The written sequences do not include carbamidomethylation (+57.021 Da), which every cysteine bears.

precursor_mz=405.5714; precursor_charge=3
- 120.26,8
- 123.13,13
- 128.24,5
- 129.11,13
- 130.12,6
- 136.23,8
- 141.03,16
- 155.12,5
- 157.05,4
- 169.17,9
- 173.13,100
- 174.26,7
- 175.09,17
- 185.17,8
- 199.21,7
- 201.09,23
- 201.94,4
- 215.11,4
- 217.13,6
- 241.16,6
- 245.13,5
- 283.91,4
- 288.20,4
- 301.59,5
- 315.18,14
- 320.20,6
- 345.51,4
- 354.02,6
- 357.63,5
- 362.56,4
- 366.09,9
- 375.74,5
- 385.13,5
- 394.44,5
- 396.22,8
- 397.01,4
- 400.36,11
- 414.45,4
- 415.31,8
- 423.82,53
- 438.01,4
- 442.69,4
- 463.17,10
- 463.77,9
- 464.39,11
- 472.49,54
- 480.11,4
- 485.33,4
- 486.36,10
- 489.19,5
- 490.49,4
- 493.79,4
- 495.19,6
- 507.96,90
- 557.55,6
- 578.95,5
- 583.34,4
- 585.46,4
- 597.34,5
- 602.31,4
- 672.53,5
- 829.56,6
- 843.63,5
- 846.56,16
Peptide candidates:
#1 TVAPPFIASRR (confidence 99%)
Mods: none | Formula: C55H91N17O14 | Theoretical neutral mass: 1213.6931 Da | Precursor mass error: -0.6 ppm | Share of listed intensity explained: 57% | Bond coverage: 7 of 10 | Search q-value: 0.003 | Source protein: Maltokinase (treS, A0A1S1P8L9) | Species: Methylorubrum extorquens | Observed mass: 1213.692 Da | Residues the ladder does not order: P5-F6, A8-R10
Assignments: y1 (175.09), y4 (489.19), y5 (602.31), y7 (846.56), y7 2+ (423.82), y8 2+ (472.49), y8 3+ (315.18), y9 2+ (507.96), y10 2+ (557.55), b2 (201.09), b4 2+ (185.17), y3-H2O (400.36), y8-H2O 2+ (463.17), a2 (173.13)

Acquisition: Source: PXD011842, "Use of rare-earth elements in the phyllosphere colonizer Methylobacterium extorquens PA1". Organism of origin: Methylorubrum extorquens PA1. Conditions of this sample: strain: PA1; material: bacterial cells; setting: in planta (Arabidopsis thaliana phyllosphere). Protease used: trypsin. The peptide ions were fragmented by HCD; the mass spectrometer was Orbitrap Fusion. Expect fragment mass errors of up to 0.5 m/z.